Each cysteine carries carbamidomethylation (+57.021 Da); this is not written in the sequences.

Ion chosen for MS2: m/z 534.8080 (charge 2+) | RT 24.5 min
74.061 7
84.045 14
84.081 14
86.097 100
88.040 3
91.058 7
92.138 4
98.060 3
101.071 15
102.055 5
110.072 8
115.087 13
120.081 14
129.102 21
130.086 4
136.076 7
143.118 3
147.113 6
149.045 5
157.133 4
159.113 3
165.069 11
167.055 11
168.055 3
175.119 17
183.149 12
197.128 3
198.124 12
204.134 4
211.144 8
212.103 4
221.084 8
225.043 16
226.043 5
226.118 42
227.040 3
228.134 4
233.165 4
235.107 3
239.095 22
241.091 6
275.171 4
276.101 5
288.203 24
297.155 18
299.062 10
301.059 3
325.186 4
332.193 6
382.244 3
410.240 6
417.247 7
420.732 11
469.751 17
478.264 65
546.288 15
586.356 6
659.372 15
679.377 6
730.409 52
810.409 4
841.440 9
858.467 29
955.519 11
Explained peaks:
y(1)	175.12
y(2)	288.20
y(3)	417.25
y(4)	546.29
y(5)	659.37
y(6)	730.41
y(7)	858.47
y(8)	955.52
y(8)^2+	478.26
b(2)	211.14
b(4)	410.24
y(7)-17	841.44
y(7)-18^2+	420.73
y(8)-17^2+	469.75
a(2)	183.15
a(4)	382.24
internal PQ-28	198.12
internal PQ	226.12
internal PQA	297.16
Imm-E-18	84.05
Imm-L/I	86.10
Imm-Q	101.07
Imm-E	102.06
Interpretation: IPQAIEEIR
Estimated confidence: 99%
Not ruled out: nothing close
Modified residues: none
Molecular formula: C47H81N13O15
Backbone bonds with an ion: 8 of 8
From protein: Threonine synthase (thrC, C7GDG6)
Protein positions: 463-471
Protein's organism: Roseburia intestinalis
Observed mass: 1067.601 Da
Stretches of unproven order: none

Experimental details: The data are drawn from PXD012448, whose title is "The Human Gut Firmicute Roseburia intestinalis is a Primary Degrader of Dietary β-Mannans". Species sampled: Roseburia intestinalis L1-82. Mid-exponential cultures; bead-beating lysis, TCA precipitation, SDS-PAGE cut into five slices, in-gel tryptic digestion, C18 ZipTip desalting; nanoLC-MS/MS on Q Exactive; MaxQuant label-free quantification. Sample details: strain: L1-82; genome: PRJNA30005; medium: YCFA with 0.5% acetylated galactoglucomannan; time: mid-exponential phase. Peptides were produced with trypsin as the protease. Instrument: Q Exactive (fragmentation by HCD).